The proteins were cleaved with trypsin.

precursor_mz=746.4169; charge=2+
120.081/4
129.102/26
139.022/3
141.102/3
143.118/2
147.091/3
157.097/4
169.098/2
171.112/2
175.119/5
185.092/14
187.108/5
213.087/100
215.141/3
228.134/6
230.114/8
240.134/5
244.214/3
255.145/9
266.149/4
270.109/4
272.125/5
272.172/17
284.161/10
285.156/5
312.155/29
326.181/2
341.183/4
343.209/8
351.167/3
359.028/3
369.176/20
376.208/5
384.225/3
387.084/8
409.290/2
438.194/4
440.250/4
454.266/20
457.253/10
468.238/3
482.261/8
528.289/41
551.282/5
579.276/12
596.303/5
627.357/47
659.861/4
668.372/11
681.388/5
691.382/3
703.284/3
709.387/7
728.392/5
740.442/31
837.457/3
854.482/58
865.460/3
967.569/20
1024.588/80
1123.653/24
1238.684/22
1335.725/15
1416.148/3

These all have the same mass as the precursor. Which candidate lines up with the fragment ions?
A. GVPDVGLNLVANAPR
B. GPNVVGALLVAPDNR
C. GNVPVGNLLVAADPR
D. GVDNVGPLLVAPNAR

Selected: A, GVPDVGLNLVANAPR. Match counts for b and y ions: 16 for A, 1 for B, 2 for C and 9 for D.

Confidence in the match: 99%
Fragment annotation:
213.087 int PD
1024.588 y_10
854.482 y_8
627.357 y_6
528.289 y_5
740.442 y_7
312.155 int VPD
129.102 a_2
1123.653 y_11
1238.684 y_12
967.569 y_9
369.176 b_4
272.172 y_2
1335.725 y_13
185.092 int PD-CO
668.372 y_13 2+
457.253 y_4
255.145 y_2-NH3
343.209 y_3
482.261 int PDVGL
709.387 y_14-NH3 2+
228.134 int LN
596.303 int PDVGLN
175.119 y_1
285.156 int GLN
272.125 int DVG
157.097 b_2
341.183 a_4
659.861 y_13-NH3 2+
351.167 b_4-H2O
837.457 y_8-NH3
141.102 int AP-CO
384.225 int VGLN
326.181 y_3-NH3
171.112 int GL
169.098 int AP
143.118 int GL-CO